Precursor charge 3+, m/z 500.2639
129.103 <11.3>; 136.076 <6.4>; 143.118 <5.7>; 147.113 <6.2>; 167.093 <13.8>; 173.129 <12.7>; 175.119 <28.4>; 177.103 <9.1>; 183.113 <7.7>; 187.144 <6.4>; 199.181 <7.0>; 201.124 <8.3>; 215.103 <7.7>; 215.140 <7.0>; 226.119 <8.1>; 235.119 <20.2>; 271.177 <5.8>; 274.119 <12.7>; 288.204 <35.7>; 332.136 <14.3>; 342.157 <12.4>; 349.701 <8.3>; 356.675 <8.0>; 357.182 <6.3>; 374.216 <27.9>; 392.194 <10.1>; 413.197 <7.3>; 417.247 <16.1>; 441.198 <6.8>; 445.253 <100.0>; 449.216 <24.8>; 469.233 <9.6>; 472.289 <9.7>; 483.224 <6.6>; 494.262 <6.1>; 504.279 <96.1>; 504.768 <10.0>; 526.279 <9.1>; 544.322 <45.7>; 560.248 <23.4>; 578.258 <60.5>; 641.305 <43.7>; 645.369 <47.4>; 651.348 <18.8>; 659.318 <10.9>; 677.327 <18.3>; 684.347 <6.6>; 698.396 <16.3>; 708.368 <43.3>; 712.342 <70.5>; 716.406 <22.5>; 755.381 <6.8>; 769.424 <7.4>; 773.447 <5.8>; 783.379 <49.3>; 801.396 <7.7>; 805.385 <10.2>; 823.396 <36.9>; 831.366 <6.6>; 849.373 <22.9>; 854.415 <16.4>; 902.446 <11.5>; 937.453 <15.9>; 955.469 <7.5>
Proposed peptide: H[+57.0215]FALDAAATVAAQR (likely)
Annotated peaks:
167.093: a1
173.129: internal TV-CO
175.119: y1
183.113: internal TV-H2O
201.124: internal TV
342.157: b2
349.701: y7-H2O++
356.675: b6++
374.216: y3
392.194: b7++
413.197: b3
445.253: y4
469.233: b9-H2O++
494.262: parent-H2O+++
526.279: b4
544.322: y5
641.305: b5
645.369: y6
684.347: a6
698.396: y7-H2O
712.342: b6
716.406: y7
755.381: a7
783.379: b7
854.415: b8
937.453: b9-H2O
955.469: b9

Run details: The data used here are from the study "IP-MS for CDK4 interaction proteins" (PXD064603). The sample was sourced from Homo sapiens. Recorded for this sample: strain: HEK-293T; material: cells; genotype: Flag empty vector; treatment: anti-Flag immunoprecipitation; time: 48 h after transfection; extract: Flag M2-agarose pull-down, SDS-PAGE. Enzyme: trypsin. Acquisition: HCD on Orbitrap Fusion Lumos.